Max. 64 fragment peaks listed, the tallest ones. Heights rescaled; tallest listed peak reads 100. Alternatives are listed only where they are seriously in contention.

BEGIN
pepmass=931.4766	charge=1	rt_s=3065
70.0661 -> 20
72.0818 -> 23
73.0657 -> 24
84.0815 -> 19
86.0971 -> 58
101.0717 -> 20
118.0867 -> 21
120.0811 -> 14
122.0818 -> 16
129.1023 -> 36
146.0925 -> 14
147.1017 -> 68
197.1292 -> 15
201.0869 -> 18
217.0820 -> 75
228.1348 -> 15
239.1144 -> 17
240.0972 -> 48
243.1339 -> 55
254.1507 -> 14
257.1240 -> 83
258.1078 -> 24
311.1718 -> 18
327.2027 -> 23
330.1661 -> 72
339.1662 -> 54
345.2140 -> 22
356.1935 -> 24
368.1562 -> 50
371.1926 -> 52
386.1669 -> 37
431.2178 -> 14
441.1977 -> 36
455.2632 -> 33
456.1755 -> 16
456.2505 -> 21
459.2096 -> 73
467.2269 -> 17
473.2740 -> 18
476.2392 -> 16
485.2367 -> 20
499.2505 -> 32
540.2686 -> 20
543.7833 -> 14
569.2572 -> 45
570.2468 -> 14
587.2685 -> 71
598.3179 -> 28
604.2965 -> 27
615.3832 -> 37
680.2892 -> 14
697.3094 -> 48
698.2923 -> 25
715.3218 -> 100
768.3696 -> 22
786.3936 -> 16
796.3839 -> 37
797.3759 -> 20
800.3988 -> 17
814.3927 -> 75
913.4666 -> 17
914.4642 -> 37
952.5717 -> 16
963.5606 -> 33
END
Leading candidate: SELEQQVV
Confidence: 99%
Alternative assignments: n/a
Mods: none
Molecular formula: C39H66N10O16
Monoisotopic mass: 930.4658 Da
Precursor error: +3.8 ppm
Intensity explained: 67%
Bonds covered: 6 of 7
Source protein: X-box-binding protein 1 (XBP1, P17861)
Location: 96-103
Neutral mass: 930.469 Da
Residues the ladder does not order: S1-E2
Ion assignments: y1 +V = 118.0867, y3 +QV = 345.2140, y4 +Q = 473.2740, b2 +SE = 217.0820, b3 +L = 330.1661, b4 +E = 459.2096, b5 +Q = 587.2685, b6 +Q = 715.3218, b7 +V = 814.3927, y3-H2O = 327.2027, y4-H2O = 455.2632, y4-NH3 = 456.2505, b4-H2O = 441.1977, b5-H2O = 569.2572, b5-NH3 = 570.2468, b6-H2O = 697.3094, b6-NH3 = 698.2923, b7-H2O = 796.3839, b7-NH3 = 797.3759, a4 = 431.2178, precursor-H2O = 913.4666, internal-QV = 228.1348, internal-EQ-H2O = 240.0972, internal-EL = 243.1339, internal-QQ = 257.1240, internal-EQ = 258.1078, internal-QQV = 356.1935, internal-EQQ-H2O = 368.1562, internal-LEQ = 371.1926, internal-EQQ = 386.1669, internal-EQQV = 485.2367, internal-LEQQ = 499.2505, immonium V = 72.0818, immonium L/I = 86.0971, immonium Q = 101.0717

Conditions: The material is from Homo sapiens. Recorded for this sample: strain: HMy2.C1R transfected with HLA-B*40:02; material: B lymphoblastoid cells; extract: HLA class I-bound peptides (W6/32 immunoaffinity, acid elution). Keep in mind that nobody digested this sample with a protease before measuring it. Acquisition: HCD on Q Exactive.